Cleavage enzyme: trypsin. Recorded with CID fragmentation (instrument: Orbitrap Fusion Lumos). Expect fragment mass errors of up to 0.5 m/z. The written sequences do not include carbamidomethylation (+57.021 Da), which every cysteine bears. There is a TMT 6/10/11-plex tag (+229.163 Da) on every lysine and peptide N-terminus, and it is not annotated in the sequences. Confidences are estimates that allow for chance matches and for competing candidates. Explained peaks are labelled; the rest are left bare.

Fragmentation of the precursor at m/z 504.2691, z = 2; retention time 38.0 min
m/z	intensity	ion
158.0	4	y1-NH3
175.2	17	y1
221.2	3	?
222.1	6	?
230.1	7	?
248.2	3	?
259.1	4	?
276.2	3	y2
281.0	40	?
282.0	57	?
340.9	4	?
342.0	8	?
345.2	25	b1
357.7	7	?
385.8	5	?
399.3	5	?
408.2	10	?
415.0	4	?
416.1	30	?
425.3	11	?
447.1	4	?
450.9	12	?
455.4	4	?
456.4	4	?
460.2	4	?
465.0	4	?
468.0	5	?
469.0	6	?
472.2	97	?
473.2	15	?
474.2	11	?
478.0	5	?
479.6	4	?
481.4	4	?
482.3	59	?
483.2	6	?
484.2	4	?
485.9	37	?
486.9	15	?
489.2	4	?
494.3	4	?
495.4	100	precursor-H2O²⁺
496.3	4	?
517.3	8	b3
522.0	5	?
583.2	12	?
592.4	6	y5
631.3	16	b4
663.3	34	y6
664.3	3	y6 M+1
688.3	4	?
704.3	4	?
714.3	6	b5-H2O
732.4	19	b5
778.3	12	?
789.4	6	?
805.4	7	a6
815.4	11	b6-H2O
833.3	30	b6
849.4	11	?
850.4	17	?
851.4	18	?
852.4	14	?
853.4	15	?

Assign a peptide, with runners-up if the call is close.
DATNTTR (confidence 99%)

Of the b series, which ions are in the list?
b1, b3, b4, b5 and b6.

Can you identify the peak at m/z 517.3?
m/z: 517.3 | Ion: b3 | Description: the first 3 residues (DAT), charge 1+

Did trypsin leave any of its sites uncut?
No site was missed.